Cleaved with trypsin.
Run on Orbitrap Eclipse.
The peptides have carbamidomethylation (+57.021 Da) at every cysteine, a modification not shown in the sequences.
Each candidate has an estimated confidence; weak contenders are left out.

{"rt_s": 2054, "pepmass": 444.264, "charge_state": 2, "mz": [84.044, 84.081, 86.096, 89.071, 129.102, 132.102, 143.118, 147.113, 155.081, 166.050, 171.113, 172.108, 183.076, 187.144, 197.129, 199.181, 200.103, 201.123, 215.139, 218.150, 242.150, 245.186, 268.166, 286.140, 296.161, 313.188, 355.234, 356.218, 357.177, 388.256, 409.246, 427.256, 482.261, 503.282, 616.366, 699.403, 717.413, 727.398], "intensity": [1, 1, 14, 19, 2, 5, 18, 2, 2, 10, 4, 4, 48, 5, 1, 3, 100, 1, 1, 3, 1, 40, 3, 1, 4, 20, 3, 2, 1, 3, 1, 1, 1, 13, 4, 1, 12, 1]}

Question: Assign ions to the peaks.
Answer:
m/z 84.081: immonium K-NH3
m/z 86.096: immonium L/I
m/z 129.102: y1-H2O
m/z 143.118: a2
m/z 147.113: y1
m/z 171.113: b2
m/z 201.123: y2-NH3
m/z 218.150: y2
m/z 242.150: internal GIA
m/z 286.140: internal LN(+0.98)G
m/z 357.177: internal N(+0.98)GIA
m/z 388.256: y4
m/z 482.261: b5-H2O
m/z 503.282: y5
m/z 616.366: y6
m/z 699.403: y7-H2O
m/z 717.413: y7

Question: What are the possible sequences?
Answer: AVTLN(+0.98)GIAK, confident

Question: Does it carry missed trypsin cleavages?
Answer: None present.